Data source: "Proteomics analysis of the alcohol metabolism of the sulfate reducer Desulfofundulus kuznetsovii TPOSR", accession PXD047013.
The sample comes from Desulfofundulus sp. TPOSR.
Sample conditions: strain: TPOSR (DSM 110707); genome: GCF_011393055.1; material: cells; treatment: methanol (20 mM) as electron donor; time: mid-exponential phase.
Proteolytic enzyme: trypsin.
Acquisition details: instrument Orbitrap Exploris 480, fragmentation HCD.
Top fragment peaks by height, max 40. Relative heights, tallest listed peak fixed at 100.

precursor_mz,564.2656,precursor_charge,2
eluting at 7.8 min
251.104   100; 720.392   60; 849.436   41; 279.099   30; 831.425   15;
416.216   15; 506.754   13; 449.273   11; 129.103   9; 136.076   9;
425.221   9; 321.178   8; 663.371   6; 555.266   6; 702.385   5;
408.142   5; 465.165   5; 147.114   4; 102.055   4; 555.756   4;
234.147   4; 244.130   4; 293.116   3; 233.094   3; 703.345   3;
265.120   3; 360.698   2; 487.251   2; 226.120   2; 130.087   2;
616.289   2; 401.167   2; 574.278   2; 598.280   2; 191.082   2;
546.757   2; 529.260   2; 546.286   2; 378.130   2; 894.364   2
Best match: DYEGVDKSSK (0.99)
Elemental formula: C47H74N12O20 | Calculated mass: 1126.5142 Da | Precursor error: +2.1 ppm | Share of listed intensity explained: 94% | Cleavages seen: 8 of 9 | Protein match: Iron-containing alcohol dehydrogenase (GFC01_00315, A0A6N7IMC2) | Position in protein: 123-132 | Precursor neutral mass: 1126.517 Da
Fragment ions:
* 251.10 = a2
* 720.39 = y7
* 849.44 = y8
* 279.10 = b2
* 831.43 = y8-H2O
* 416.22 = y8-H2O++
* 506.75 = y9++
* 449.27 = y4
* 129.10 = y1-H2O
* 136.08 = Imm-Y
* 425.22 = y8++
* 321.18 = y3
* 663.37 = y6
* 555.27 = precursor-H2O++
* 702.39 = y7-H2O
* 408.14 = b3
* 465.17 = b4
* 147.11 = y1
* 102.06 = Imm-E
* 555.76 = precursor-NH3++
* 234.15 = y2
* 244.13 = int(DK)
* 293.12 = int(YE)
* 265.12 = int(YE-CO)
* 360.70 = y7++
* 130.09 = y1-NH3
* 401.17 = int(EGVD)
* 546.29 = y5-H2O